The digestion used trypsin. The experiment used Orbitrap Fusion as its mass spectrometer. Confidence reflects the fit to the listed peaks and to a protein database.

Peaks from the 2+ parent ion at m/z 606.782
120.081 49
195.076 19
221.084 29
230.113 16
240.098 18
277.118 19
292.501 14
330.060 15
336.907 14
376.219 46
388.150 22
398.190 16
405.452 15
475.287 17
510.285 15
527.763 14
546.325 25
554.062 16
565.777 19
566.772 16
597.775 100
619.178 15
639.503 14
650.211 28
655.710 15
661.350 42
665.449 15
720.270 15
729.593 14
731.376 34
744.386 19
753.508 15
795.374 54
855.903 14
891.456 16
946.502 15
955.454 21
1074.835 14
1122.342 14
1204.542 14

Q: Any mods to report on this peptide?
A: Yes. On the peptide: oxidation on M4.

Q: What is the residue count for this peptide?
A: Residue count: 11.

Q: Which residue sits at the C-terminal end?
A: Lysine (K).

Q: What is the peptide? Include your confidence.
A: QEFM[+15.9949]DAVGATK [confident, 99%]

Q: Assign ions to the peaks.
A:
  376.219 y4
  475.287 y5
  546.325 y6
  661.350 y7
  955.454 y9
  744.386 y8-CH4SO
  891.456 y9-CH4SO
  240.098 b2-H2O
  388.150 b3-NH3
  650.211 b5-NH3
  720.270 b6-H2O
  230.113 a2
  597.775 parent-H2O^2
  277.118 int(EF)
  120.081 Imm-F

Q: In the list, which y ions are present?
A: y4, y5, y6, y7 and y9.

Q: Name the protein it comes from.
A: anthranilate synthase (CHLRE_06g306601v5, A0A2K3DRC8), residues 327 to 337.